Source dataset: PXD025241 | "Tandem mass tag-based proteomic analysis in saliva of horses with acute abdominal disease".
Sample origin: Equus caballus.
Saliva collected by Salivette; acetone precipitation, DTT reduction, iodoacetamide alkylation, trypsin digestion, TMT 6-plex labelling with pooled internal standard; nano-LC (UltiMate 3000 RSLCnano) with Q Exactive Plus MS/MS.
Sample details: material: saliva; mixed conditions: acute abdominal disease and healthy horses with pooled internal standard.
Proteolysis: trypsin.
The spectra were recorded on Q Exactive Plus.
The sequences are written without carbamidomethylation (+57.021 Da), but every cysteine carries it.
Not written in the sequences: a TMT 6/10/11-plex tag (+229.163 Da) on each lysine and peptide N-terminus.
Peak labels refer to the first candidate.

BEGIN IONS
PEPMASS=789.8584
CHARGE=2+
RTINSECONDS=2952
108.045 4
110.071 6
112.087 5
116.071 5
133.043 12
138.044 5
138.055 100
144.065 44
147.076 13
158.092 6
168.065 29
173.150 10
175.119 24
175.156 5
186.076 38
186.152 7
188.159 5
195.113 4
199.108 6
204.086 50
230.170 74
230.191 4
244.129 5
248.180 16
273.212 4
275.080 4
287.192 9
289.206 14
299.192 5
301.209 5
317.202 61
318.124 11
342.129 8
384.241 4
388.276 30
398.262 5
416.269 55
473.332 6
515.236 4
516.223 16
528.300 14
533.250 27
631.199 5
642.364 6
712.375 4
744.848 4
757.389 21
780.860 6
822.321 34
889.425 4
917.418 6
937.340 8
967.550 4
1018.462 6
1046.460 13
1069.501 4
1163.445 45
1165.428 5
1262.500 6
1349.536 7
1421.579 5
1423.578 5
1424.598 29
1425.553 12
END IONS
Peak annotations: y1 +R at 175.12; y4 +PTC at 533.25; y6 +CE at 822.32; y7 +D at 937.34; y9 +PE at 1163.45; y10 +V at 1262.50; b1 +S at 317.20; b2 +V at 416.27; b4 +PE at 642.36; b5 +D at 757.39; b6 +C at 917.42; b7 +E at 1046.46; y1-NH3 at 158.09; y2-NH3 at 318.12; y4-H2O at 515.24; y4-NH3 at 516.22; b2-H2O at 398.26; a1 at 289.21; a2 at 388.28; a6 at 889.43; a7 at 1018.46; precursor-H2O++ at 780.86; int PED at 342.13; int PEDCE at 631.20; immonium R-NH3 at 112.09; immonium C(cam) at 133.04; tag ion at 230.17
Sequence: SVPEDCEPTCR
Confidence in the match: high, 99%
Modifications: only the fixed ones; Precursor error: +0.4 ppm; Matched intensity: 51%; From protein: Fc gamma binding protein (FCGBP, A0A3Q2I7S8); Residues: 2057-2067; Observed mass: 1577.702 Da; Order not fixed by the main ion series: P3-E4, P8-C10